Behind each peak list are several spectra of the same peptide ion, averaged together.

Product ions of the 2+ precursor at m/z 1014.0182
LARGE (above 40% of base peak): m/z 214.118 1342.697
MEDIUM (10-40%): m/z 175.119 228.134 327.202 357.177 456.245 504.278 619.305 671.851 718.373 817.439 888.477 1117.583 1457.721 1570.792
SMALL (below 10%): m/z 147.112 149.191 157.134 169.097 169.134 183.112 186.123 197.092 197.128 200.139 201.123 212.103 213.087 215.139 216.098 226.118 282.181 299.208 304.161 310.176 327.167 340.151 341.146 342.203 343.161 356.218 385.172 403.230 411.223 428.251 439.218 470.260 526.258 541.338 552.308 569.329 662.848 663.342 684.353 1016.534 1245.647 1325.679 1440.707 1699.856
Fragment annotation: 175.119 y1, 304.161 y2, 403.230 y3, 504.278 y4, 619.305 y5, 718.373 y6, 817.439 y7, 888.477 y8, 1016.534 y9, 1117.583 y10, 1245.647 y11, 1342.697 y12, 671.851 y12++, 1457.721 y13, 1699.856 y15, 1325.679 y12-NH3, 662.848 y12-H2O++, 663.342 y12-NH3++, 1440.707 y13-NH3, 197.092 b2-H2O, 310.176 b3-H2O, 439.218 b4-H2O, 552.308 b5-H2O, 183.112 internal TV-H2O, 201.123 internal TV, 213.087 internal DP, 226.118 internal PQ, 327.167 internal PQT, 341.146 internal DPQ, 356.218 internal IEI, 526.258 internal PQTQA
First choice: VN[Deamidated]IEIDPQTQAVVDTVER
P(correct): 99%
Modified residues: deamidation on N2
Share of listed intensity explained: 57%
Protein: Riboflavin synthase (ribC, P0AFU8)
Species: Escherichia coli

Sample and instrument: The sample analysed here came from Escherichia coli. Fragmentation: HCD.